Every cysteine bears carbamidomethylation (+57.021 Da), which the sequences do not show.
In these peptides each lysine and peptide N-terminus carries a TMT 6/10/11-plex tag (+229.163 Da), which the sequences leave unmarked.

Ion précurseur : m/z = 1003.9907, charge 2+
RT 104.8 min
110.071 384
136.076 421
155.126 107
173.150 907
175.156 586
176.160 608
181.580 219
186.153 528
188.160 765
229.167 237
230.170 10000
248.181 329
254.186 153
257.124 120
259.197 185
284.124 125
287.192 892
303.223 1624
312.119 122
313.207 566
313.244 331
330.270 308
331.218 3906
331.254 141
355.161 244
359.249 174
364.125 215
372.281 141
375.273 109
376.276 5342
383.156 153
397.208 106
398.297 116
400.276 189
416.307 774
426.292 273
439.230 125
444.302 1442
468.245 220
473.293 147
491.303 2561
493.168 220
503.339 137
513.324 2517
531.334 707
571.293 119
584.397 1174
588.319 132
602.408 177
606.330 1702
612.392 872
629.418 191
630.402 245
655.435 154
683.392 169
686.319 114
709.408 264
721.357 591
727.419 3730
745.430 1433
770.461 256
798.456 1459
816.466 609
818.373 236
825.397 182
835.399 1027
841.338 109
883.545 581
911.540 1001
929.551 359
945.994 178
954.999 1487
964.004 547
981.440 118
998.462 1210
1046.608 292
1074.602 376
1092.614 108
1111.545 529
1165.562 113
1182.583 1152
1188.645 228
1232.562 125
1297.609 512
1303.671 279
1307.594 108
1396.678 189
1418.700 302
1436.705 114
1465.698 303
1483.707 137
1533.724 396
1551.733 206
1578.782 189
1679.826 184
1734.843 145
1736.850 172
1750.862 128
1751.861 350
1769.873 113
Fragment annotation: y1 = 376.276, y2 = 491.303, y3 = 606.330, y4 = 721.357, y5 = 835.399, y6 = 998.462, y7 = 1111.545, y8 = 1182.583, y9 = 1297.609, y10 = 1396.678, b1 = 331.218, b2 = 444.302, b5 = 825.397, y1-NH3 = 359.249, y2-H2O = 473.293, y3-H2O = 588.319, y5-NH3 = 818.373, y6-NH3 = 981.440, y8-NH3 = 1165.562, y11-H3PO4 = 1465.698, y12-H3PO4 = 1578.782, b2-H2O = 426.292, b3-H3PO4 = 513.324, b4-H3PO4 = 612.392, b5-H3PO4 = 727.419, b6-H3PO4 = 798.456, b7-H3PO4 = 911.540, b8-H3PO4 = 1074.602, b9-H3PO4 = 1188.645, b10-H3PO4 = 1303.671, b11-H3PO4 = 1418.700, b12-H3PO4 = 1533.724, a1 = 303.223, a2 = 416.307, p-H3PO4^2+ = 954.999, Imm-Y = 136.076, whole tag = 230.170
Suggested sequence: TIS(ph)VDALYNDDDK
Confidence: confident, 99%
Modified residues: phosphorylation on S3 | Error: +0.9 ppm | Explained intensity: 71% | Backbone bonds with an ion: 12 of 12 | Protein: Sodium/hydrogen exchanger (PF3D7_1303500, Q8IET0) | Location: 1335-1347 | Precursor neutral mass: 2005.967 Da | Order taken from the database: none

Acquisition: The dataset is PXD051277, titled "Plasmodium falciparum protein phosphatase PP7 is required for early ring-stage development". The sample was prepared from Plasmodium falciparum 3D7. Sample conditions: strain: 3D7 DiCre PP7-HA:loxP; material: schizonts (saponin-lysed parasite pellet); medium: RPMI 1640 with Albumax II in human erythrocytes; extract: SMOAC phosphopeptide enrichment, basic reversed-phase fractionation; tmt channels: vehicle (DMSO) vs rapamycin-induced PP7 disruption, 5 each; fraction: fraction 4. Digestion protease: trypsin. Mass spectrometer: Orbitrap Eclipse. Fragmentation method: HCD.